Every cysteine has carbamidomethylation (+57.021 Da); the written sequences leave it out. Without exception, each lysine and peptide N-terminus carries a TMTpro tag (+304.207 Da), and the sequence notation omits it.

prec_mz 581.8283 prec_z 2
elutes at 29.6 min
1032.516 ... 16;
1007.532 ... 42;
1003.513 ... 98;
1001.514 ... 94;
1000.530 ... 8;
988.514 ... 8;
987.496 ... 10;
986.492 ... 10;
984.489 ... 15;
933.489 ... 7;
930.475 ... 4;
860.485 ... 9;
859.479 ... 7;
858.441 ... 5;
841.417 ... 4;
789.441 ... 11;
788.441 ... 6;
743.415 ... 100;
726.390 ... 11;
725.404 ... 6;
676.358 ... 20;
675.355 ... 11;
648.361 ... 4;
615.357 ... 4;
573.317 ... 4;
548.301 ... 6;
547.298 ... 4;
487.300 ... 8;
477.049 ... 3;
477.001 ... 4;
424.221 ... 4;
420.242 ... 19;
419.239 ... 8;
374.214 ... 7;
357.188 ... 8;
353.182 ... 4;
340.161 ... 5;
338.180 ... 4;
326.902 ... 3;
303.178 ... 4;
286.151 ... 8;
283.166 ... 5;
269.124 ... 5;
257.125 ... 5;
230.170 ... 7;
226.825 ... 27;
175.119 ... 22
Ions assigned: 175.119: y1, 286.151: y2-NH3, 303.178: y2, 357.188: y3-NH3, 374.214: y3, 420.242: b1, 487.300: y4, 548.301: b2, 573.317: parent-NH3(2+), 615.357: y5, 648.361: a3, 676.358: b3, 726.390: y6-NH3, 743.415: y6, 789.441: b4, 860.485: b5
First choice: DQQLAQR [probable]
Modified residues: only the fixed ones
Calculated monoisotopic mass: 1161.6427 Da
Protein match: histidine kinase (cheA, Q6MHS1)
Location: 582-588
Species: Bdellovibrio bacteriovorus
Measured neutral mass: 1161.642 Da
Stretches of unproven order: none

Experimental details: Taxonomy: Bdellovibrio bacteriovorus HD100. Experimental condition: strain: HD100 and K-12 MG1655; material: cell pellet; genotype: wild type; medium: Ca/HEPES buffer. Protease used: trypsin. The mass spectrometer was Orbitrap Fusion Lumos.